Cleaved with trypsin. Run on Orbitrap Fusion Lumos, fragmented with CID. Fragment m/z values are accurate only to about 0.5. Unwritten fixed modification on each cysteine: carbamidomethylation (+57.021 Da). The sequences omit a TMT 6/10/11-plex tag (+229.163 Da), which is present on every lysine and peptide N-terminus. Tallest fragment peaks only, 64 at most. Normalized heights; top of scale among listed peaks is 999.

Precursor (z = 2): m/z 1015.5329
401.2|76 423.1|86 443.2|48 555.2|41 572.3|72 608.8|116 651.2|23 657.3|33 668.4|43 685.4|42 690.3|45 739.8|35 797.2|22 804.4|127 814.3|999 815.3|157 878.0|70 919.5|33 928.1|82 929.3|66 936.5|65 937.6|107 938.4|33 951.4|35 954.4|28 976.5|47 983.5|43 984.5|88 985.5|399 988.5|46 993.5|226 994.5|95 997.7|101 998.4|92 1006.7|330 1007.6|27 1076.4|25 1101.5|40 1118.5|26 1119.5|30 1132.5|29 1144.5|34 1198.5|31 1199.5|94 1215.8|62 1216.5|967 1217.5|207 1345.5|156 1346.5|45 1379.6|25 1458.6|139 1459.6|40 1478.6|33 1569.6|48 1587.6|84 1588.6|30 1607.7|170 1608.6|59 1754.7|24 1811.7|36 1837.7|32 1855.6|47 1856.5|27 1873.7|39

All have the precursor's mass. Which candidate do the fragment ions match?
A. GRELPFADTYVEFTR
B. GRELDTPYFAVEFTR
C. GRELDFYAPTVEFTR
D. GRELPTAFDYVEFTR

The answer is D. Matching the b and y ions to the spectrum gives 23 for A, 19 for B, 18 for C and 25 for D.

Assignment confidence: confident, 99%
Fragment matches: 814.3 -> y6; 1216.5 -> b9; 1006.7 -> parent-H2O++; 1217.5 -> b9 iso1; 1607.7 -> b12; 815.3 -> y6 iso1; 1345.5 -> y11; 1458.6 -> y12; 804.4 -> b12++; 608.8 -> b9++; 1199.5 -> b9-NH3; 423.1 -> y3; 1587.6 -> y13; 572.3 -> b3; 936.5 -> b7-H2O; 1608.6 -> b12 iso1; 443.2 -> b2; 1569.6 -> y13-H2O; 1346.5 -> y11 iso1; 668.4 -> b4-NH3; 685.4 -> b4; 555.2 -> b3-NH3; 1459.6 -> y12 iso1; 1101.5 -> b8; 739.8 -> b11++; 657.3 -> a4; 1478.6 -> b11; 1198.5 -> b9-H2O; 1588.6 -> y13 iso1; 954.4 -> b7; 1379.6 -> b10; 1076.4 -> y8; 1754.7 -> b13; 651.2 -> y5; 797.2 -> y6-NH3